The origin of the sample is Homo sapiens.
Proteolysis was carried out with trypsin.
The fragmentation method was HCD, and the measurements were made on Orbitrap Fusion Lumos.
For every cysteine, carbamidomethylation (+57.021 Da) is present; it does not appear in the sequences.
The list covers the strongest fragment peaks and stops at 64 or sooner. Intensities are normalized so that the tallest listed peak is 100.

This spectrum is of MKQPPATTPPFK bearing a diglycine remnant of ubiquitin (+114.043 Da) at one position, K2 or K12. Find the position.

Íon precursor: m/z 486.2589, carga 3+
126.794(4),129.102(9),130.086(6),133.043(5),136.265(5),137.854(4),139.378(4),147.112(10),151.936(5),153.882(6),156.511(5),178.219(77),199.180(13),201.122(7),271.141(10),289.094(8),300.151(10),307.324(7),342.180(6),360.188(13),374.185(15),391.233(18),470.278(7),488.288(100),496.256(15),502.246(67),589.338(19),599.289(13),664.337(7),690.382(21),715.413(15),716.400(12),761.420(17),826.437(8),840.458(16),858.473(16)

It is on K2, making the peptide MK(gg)QPPATTPPFK. y4+ at 488.288, b3+ at 502.246 and y6+ at 690.382 can be matched with the modification on K2, but not with it on K12.

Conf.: 99%
Marked peaks: y1+ 147.11, y3+ 391.23, y4+ 488.29, y5+ 589.34, y6+ 690.38, y7+ 761.42, y8+ 858.47, b2+ 374.19, b3+ 502.25, b4+ 599.29, b4++ 300.15, y1-H2O+ 129.10, y1-NH3+ 130.09, y4-H2O+ 470.28, y8-H2O+ 840.46, internal-PPF 342.18